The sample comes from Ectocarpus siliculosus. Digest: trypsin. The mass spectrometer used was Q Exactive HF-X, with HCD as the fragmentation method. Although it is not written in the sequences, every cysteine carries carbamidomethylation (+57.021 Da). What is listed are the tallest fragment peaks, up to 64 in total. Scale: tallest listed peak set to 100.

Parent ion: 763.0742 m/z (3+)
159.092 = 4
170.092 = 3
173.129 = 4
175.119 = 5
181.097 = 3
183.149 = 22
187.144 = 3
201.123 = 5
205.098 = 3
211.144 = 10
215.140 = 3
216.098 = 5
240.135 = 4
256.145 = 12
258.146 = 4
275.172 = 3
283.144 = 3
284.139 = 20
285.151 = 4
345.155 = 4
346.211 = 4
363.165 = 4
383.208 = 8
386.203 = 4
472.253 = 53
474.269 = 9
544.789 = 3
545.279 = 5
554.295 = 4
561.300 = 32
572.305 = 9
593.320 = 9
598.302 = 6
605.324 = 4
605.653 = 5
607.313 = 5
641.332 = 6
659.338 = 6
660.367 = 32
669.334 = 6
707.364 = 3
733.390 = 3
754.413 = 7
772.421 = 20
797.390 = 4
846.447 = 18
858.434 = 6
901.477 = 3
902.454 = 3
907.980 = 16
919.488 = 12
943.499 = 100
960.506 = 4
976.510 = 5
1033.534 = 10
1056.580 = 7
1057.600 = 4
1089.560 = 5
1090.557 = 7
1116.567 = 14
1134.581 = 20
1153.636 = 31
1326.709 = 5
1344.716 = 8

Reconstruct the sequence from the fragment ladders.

The precursor has m/z 763.0742 and charge 3+, which gives a neutral mass of 2286.201 Da.

y series, read from the C-terminus, beginning at water plus a proton (19.018):
y2 275.172: +256.154 = possibly K + Q
y3 346.211: +71.039 = A
y 474.269: +128.058 = possibly Q, or A + G
y 561.300: +87.031 = S
y 660.367: +99.067 = V
y 846.447: +186.080 = W
y 943.499: +97.052 = P
y 1056.580: +113.081 = L/I
y 1153.636: +97.056 = P
Delta mass, final y ion to intact peptide (MH+): 1133.57 = an unread stretch

b ladder from the N-terminus, baseline proton = 1.007:
b2 258.146: +257.139 = possibly E + K, or R + T
b3 386.203: +128.057 = Q
b5 572.305: +186.102 = possibly S + V
b6 659.338: +87.033 = S
b7 772.421: +113.083 = L/I
b8 919.488: +147.067 = F
b9 976.510: +57.022 = G
b10 1033.534: +57.024 = G
b11 1134.581: +101.047 = T
b13 1344.716: +210.135 = possibly L/I + P

These singly charged ions give only part of the sequence: [257.139]Q[186.102]SLFGGTPLPWVS[128.058]A[256.154]. L is written for L/I.

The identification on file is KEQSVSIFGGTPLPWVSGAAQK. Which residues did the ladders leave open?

257.139: KE, 257.138 by calculation
186.102: SV, 186.100 by calculation
128.058: GA, 128.059 by calculation
256.154: QK, 256.154 by calculation
Peptide mass: 2286.201 Da (calculated).

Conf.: firm, 99%
Assigned peaks:
159.092 → W immonium
173.129 → int SI-CO
183.149 → int PL-CO
201.123 → int SI
205.098 → int FG
211.144 → int PL
216.098 → int QS
240.135 → b2-H2O
256.145 → int PW-CO
258.146 → b2
275.172 → y2
284.139 → int PW
346.211 → y3
363.165 → int FGGT
383.208 → int PWV
386.203 → b3
472.253 → y9++
474.269 → y5
554.295 → b5-H2O
561.300 → y6
572.305 → b5
598.302 → int PWVSGA
607.313 → b12-H2O++
641.332 → b6-H2O
659.338 → b6
660.367 → y7
754.413 → b7-H2O
772.421 → b7
846.447 → y8
901.477 → b8-H2O
902.454 → b8-NH3
919.488 → b8
943.499 → y9
976.510 → b9
1033.534 → b10
1056.580 → y10
1116.567 → b11-H2O
1134.581 → b11
1153.636 → y11
1326.709 → b13-H2O
1344.716 → b13